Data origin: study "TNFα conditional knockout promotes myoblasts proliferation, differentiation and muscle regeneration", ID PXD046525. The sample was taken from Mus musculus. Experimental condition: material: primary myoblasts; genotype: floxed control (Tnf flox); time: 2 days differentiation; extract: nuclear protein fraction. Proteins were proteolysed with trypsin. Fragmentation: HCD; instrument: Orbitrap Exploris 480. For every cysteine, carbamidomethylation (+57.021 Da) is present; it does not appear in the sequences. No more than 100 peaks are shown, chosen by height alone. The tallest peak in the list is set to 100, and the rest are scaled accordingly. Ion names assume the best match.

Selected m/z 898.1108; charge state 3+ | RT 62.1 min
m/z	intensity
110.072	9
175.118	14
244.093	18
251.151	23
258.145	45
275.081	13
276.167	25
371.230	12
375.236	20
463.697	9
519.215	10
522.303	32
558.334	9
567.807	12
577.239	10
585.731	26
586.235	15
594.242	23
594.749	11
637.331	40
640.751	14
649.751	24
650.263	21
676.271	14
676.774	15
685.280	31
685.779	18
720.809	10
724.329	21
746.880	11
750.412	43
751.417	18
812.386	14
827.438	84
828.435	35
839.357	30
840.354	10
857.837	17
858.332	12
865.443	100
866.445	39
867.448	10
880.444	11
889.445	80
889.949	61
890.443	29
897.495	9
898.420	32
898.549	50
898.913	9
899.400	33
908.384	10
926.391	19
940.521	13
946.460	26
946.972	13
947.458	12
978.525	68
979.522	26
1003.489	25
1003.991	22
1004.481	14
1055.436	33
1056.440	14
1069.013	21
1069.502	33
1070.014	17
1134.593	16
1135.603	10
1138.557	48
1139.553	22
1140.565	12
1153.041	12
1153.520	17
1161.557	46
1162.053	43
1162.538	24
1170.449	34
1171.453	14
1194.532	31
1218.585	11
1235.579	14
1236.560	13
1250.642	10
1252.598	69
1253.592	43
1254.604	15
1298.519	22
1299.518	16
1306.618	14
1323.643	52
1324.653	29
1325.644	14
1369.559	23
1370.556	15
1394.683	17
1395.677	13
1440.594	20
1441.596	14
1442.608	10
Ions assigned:
175.12: y1 +R
558.33: y6
827.44: y9 +PGD
940.52: y10 +L
1134.59: y12 +GH
567.81: y12++
746.88: y16++
889.45: y19++ +PST
946.46: y20++ +N
1003.49: y21++ +N
1069.01: y22++ +M
1161.56: y24++ +GQ
258.15: b3 +SGL
371.23: b4 +L
880.44: y19-H2O++
1153.04: y24-NH3++
244.09: internal GDA
110.07: immonium H
828.44: y9 iso1
889.95: y19++ iso1
890.44: y19++ iso2
1003.99: y21++ iso1
1135.60: y12 iso1
1162.05: y24++ iso1
Proposed sequence: SGLLGQMNNPSTSGVN(deam)GHLPGDALAAGR
Assignment confidence: very high, 99%
PTMs: deamidation on N16; Molecular formula: C111H182N36O40S; Calculated monoisotopic mass: 2691.3035 Da; Precursor error: +2.6 ppm; Backbone bonds with an ion: 12 of 27; From protein: Mediator of RNA polymerase II transcription subunit 4 (Med4, Q9CQA5); Position in protein: 184-211; Measured neutral mass: 2691.311 Da; Order not shown by the fragments: S1-L3, G5-Q6, P10-T12, S13-N16, G17-H18, P20-D22, A23-G27